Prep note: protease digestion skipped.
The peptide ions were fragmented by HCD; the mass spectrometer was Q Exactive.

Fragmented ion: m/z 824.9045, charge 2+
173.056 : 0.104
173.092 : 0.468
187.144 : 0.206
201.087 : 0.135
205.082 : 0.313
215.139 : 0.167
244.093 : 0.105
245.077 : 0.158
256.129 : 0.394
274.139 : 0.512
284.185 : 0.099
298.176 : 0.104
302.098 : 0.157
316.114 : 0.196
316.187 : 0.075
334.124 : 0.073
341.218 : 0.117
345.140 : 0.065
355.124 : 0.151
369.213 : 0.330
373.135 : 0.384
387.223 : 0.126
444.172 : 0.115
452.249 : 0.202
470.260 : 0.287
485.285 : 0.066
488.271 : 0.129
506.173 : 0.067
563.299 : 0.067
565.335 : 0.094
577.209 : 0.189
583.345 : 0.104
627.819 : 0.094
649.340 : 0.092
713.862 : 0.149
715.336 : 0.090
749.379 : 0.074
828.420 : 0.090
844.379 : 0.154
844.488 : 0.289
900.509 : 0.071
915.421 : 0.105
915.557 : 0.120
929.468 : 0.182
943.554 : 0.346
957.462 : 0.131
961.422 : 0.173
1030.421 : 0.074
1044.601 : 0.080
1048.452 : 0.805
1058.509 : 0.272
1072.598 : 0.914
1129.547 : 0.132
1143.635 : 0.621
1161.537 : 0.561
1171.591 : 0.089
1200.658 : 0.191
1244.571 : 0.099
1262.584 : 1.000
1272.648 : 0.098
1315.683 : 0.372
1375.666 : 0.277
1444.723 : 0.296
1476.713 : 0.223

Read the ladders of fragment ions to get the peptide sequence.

The precursor, m/z 824.9045 with charge state 2+, has neutral mass 1647.794 Da.

The y ladder begins at 19.018 (water plus a proton) and is read from the C-terminus:
y ion 205.082: +186.064 = a gap consistent with W, or A + D, or E + G
y ion 334.124: +129.042 = E
y ion 506.173: +172.049 = a gap consistent with D + G
y ion 577.209: +71.036 = A
y ion 961.422: +384.213 = unidentified residues
y ion 1048.452: +87.030 = S
y ion 1161.537: +113.085 = L/I
y ion 1262.584: +101.047 = T
y ion 1375.666: +113.082 = L/I
y ion 1476.713: +101.047 = T
How far from the last y ion to MH+? 172.09 = a gap consistent with A + T

The b ions, taken from the N-terminus, build up from a proton (1.007):
b2 173.092: +172.085 = a gap consistent with A + T
b3 274.139: +101.047 = T
b4 387.223: +113.084 = L/I
b5 488.271: +101.048 = T
b ion 844.488: +356.217 = unidentified residues
b ion 943.554: +99.066 = V
b ion 1072.598: +129.044 = E
b ion 1143.635: +71.037 = A
b ion 1200.658: +57.023 = G
b ion 1315.683: +115.025 = D
b ion 1444.723: +129.040 = E
Difference between MH+ less water and the last b ion: 186.07 = a gap consistent with W, or A + D, or E + G

Joining the ladders at b 844.488 and y 961.422: 156.10 = R

Result: {172.085}TLTLSRVEAGDE{186.064}, incomplete where a mass is shown. L stands for leucine or isoleucine, which have the same mass.

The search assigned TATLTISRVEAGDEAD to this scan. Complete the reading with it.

TA weighs 172.085, for the gap of 172.085.
AD weighs 186.064, for the gap of 186.064.
Total: 1647.795 Da calculated, 1647.794 Da from the precursor.

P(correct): 99%
Labelled peaks:
1262.584 y12
1072.598 b10
1048.452 y10
1143.635 b11
1161.537 y11
274.139 b3
173.092 b2
256.129 b3-H2O
373.135 internal-EAGD
1315.683 b13
943.554 b9
369.213 b4-H2O
205.082 y2
1444.723 b14
844.488 b8
470.260 b5-H2O
1375.666 y13
1476.713 y14
187.144 internal-TL-CO
316.114 y3-H2O
1200.658 b12
577.209 y6
961.422 y9
215.139 internal-TL
245.077 internal-DE
302.098 internal-GDE
713.862 b14-H2O^2
201.087 internal-EA
488.271 b5
387.223 b4
915.557 a9
244.093 internal-AGD
583.345 b6-H2O
173.056 internal-GD
298.176 internal-TLT-H2O
1244.571 y12-H2O
649.340 b13-H2O^2
1044.601 a10
316.187 internal-TLT
749.379 b15-H2O^2
334.124 y3
506.173 y5